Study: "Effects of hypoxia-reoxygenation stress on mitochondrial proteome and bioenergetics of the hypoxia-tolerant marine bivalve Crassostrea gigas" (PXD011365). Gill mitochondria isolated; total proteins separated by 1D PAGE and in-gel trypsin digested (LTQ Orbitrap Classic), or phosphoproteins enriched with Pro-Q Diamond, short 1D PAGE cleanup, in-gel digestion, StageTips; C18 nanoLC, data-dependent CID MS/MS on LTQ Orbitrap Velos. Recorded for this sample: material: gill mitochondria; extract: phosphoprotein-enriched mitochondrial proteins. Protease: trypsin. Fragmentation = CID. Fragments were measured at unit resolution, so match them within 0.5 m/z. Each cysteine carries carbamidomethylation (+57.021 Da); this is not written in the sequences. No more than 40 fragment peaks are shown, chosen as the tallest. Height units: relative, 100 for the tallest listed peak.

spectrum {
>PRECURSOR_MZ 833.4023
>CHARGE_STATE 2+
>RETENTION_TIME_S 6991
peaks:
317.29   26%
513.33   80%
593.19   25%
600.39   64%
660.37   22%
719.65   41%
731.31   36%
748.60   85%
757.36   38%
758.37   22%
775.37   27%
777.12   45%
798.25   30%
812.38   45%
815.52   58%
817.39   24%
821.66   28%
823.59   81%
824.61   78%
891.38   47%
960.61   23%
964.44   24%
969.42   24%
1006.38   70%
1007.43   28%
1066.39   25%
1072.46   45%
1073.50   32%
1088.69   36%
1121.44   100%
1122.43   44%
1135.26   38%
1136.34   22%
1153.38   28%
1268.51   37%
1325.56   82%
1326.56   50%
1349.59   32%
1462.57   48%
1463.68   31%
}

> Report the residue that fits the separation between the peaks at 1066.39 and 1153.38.
Peak-to-peak difference 86.99; matches serine (S), residue mass 87.03.

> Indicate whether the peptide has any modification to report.
No, nothing to report.

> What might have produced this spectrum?
LGGLGFDDCMSPVLGK
Probability correct: 0.99

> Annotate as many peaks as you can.
317.29 [y3], 513.33 [y5], 600.39 [y6], 660.37 [b7], 719.65 [y13++], 731.31 [y7], 748.60 [y14++], 775.37 [b8], 777.12 [y15++], 891.38 [y8], 1006.38 [y9], 1007.43 [y9 13C], 1066.39 [b10], 1121.44 [y10], 1122.43 [y10 13C], 1153.38 [b11], 1268.51 [y11], 1325.56 [y12], 1326.56 [y12 13C], 1349.59 [b13], 1462.57 [b14], 1463.68 [b14 13C]

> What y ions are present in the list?
y3, y5, y6, y7, y8, y9, y10, y11, y12, y13, y14 and y15.

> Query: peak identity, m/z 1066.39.
The peak at m/z 1066.39 is assigned to b10, which represents the first 10 residues (LGGLGFDDCM), charge 1+.